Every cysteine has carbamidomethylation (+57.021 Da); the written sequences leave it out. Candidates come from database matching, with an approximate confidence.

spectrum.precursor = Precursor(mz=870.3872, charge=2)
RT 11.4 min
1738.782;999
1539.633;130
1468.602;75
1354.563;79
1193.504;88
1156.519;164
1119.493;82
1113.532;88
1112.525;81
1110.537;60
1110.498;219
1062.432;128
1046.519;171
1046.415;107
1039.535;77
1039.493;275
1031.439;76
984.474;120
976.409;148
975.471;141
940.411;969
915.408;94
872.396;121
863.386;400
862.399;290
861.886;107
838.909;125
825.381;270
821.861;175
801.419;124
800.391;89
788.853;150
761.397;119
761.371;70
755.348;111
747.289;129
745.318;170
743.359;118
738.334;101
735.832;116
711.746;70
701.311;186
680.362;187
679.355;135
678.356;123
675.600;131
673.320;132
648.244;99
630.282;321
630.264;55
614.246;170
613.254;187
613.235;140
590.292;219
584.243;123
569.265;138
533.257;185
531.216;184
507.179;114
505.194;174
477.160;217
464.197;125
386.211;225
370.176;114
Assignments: 386.211 (b4), 613.254 (b6-NH3), 630.264 (b6), 673.320 (a7), 678.356 (y6), 701.311 (b7), 800.391 (b8), 825.381 (y7), 861.886 (p-NH3 2+), 915.408 (b9), 940.411 (y8), 1039.493 (y9), 1046.519 (y10-CH4SO), 1062.432 (b10), 1110.498 (y10), 1354.563 (y12), 1468.602 (y13), 1539.633 (y14)
Call: VTANDEAVDM(ox)GPTEFK - fairly high
Modifications: oxidation on M10 | Elemental formula: C73H114N18O29S | Calculated mass: 1738.7720 Da | Error: -7.0 ppm | Explained intensity: 32% | Bonds covered: 8 of 15 | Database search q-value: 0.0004 | Neutral mass: 1738.760 Da | Residues whose order the peaks leave open: V1-T2, D5-E6, G11-K16

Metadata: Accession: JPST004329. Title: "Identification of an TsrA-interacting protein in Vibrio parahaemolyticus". The proteins underwent trypsin digestion.